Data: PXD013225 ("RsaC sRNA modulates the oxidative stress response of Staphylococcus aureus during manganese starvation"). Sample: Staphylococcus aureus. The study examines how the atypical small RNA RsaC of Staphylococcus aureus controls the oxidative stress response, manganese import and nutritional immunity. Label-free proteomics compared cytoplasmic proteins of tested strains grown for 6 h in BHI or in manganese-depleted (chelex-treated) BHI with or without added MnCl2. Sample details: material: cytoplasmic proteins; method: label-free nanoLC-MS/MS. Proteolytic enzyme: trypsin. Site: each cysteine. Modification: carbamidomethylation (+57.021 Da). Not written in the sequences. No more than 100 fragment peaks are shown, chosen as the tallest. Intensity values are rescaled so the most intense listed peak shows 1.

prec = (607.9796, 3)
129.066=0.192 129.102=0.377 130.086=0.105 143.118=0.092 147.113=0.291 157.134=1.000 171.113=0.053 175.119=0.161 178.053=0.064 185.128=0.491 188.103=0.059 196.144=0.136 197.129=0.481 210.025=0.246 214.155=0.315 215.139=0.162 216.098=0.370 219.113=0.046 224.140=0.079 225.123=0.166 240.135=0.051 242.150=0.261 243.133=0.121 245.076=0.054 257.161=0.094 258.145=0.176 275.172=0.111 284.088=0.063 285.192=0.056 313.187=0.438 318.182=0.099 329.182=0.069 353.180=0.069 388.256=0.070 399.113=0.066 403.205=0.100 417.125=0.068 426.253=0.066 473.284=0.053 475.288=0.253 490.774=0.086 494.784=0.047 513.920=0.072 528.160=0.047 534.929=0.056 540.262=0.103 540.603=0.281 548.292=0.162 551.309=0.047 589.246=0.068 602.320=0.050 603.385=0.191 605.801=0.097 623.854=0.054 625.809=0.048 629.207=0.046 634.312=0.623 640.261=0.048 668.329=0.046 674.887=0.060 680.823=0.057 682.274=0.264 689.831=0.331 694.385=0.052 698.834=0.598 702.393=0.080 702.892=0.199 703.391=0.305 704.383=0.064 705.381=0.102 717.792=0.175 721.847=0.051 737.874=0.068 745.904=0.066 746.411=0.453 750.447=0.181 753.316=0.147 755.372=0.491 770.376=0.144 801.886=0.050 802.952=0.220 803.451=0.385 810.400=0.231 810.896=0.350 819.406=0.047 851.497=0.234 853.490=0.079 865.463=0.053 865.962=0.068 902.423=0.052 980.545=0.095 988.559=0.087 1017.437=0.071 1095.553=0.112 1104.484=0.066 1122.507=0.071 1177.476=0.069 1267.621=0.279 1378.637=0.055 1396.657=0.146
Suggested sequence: ALQIEGDDETFKSLQK (confidence 99%)
Chemical formula: C79H128N20O29
Monoisotopic mass: 1820.9156 Da
Error: +0.7 ppm
Species: Staphylococcus aureus
Residues whose order the peaks leave open: A1-L2
Fragment assignments:
y_1 147.113
y_2 275.172
y_3 388.256
y_4 475.288
y_5 603.385
y_6 750.447
y_7 851.497
y_7(2+) 426.253
y_8 980.545
y_8(2+) 490.774
y_9(2+) 548.292
y_10(2+) 605.801
y_11 1267.621
y_11(2+) 634.312
y_12 1396.657
y_12(2+) 698.834
y_13(2+) 755.372
y_14(2+) 819.406
b_2 185.128
b_3 313.187
y_1-18 129.102
y_1-17 130.086
y_2-18 257.161
y_2-17 258.145
y_12-18 1378.637
y_12-18(2+) 689.831
y_14-18(2+) 810.400
y_14-17(2+) 810.896
a_2 157.134
a_3 285.192
int. LQ-28 214.155
int. IE-28 215.139
int. IE-18 225.123
int. LQ 242.150
int. IE 243.133
int. DE 245.076
int. SLQ 329.182
int. EGDD 417.125